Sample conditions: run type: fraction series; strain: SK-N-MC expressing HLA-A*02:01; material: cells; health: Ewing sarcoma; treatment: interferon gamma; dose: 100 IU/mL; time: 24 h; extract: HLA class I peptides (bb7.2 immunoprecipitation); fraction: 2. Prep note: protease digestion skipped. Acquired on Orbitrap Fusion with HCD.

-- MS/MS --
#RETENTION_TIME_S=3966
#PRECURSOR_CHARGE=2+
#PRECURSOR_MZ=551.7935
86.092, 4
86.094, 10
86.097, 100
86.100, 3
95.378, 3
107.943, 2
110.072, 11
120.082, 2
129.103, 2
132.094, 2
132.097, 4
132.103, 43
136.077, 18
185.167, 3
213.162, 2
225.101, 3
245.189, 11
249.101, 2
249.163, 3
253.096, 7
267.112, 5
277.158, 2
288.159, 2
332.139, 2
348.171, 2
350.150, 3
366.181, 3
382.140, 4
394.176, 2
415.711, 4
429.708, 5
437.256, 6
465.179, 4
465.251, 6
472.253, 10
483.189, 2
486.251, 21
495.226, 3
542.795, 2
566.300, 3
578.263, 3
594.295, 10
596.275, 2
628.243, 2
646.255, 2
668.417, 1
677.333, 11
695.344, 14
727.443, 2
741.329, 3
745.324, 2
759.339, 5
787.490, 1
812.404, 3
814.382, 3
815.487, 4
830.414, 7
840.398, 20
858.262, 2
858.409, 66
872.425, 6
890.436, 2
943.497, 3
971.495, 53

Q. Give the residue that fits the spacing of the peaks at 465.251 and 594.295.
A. Peak-to-peak difference 129.044; matches glutamate (E), residue mass 129.043.

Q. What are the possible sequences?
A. VLDHETYIL, 99%

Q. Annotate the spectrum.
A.
* 132.103 = y1
* 245.189 = y2
* 890.436 = y7
* 213.162 = b2
* 465.251 = b4
* 594.295 = b5
* 695.344 = b6
* 858.409 = b7
* 429.708 = b7 2+
* 971.495 = b8
* 486.251 = b8 2+
* 872.425 = y7-H2O
* 677.333 = b6-H2O
* 840.398 = b7-H2O
* 185.167 = a2
* 437.256 = a4
* 566.300 = a5
* 830.414 = a7
* 943.497 = a8
* 542.795 = p-H2O 2+
* 225.101 = int DH-CO
* 249.101 = int HE-H2O
* 249.163 = int YI-CO
* 253.096 = int DH
* 267.112 = int HE
* 277.158 = int YI
* 366.181 = int LDH
* 382.140 = int DHE
* 483.189 = int DHET
* 495.226 = int LDHE
* 86.097 = immonium L/I
* 110.072 = immonium H
* 136.077 = immonium Y

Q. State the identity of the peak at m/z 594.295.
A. Ion b5 is the peak at m/z 594.295: the first 5 residues (VLDHE), charge 1+.